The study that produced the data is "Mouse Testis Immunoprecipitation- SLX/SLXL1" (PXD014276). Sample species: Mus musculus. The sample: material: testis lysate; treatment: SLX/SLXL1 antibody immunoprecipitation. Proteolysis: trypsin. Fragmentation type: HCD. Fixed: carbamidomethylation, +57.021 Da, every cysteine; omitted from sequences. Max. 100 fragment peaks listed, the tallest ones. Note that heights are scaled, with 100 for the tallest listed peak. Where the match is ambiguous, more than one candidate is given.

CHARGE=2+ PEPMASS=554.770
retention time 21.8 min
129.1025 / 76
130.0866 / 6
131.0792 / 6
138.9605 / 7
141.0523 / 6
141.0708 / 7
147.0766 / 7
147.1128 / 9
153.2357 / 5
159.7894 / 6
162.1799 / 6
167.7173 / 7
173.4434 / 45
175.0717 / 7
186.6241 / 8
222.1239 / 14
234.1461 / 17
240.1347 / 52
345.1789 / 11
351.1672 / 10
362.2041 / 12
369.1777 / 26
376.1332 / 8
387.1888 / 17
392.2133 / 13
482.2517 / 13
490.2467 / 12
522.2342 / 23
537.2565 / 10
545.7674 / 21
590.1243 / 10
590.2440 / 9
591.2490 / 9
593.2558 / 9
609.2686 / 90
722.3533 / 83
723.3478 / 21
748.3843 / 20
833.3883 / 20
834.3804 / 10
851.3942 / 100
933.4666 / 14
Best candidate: EKELSCQSK, 0.99
Chemical formula: C44H77N13O18S | Calculated mass: 1107.5230 Da | Organism: Mus musculus | Measured neutral mass: 1107.525 Da
Ion assignments: y1-H2O+ at 129.1025, y1-NH3+ at 130.0866, y1+ at 147.1128, y2+ at 234.1461, b2-H2O+ at 240.1347, y3-NH3+ at 345.1789, y3+ at 362.2041, b3-H2O+ at 369.1777, b3+ at 387.1888, y8++ at 490.2467, y4+ at 522.2342, p-H2O++ at 545.7674, y5-H2O+ at 591.2490, y5+ at 609.2686, y6+ at 722.3533, y7-H2O+ at 833.3883, y7+ at 851.3942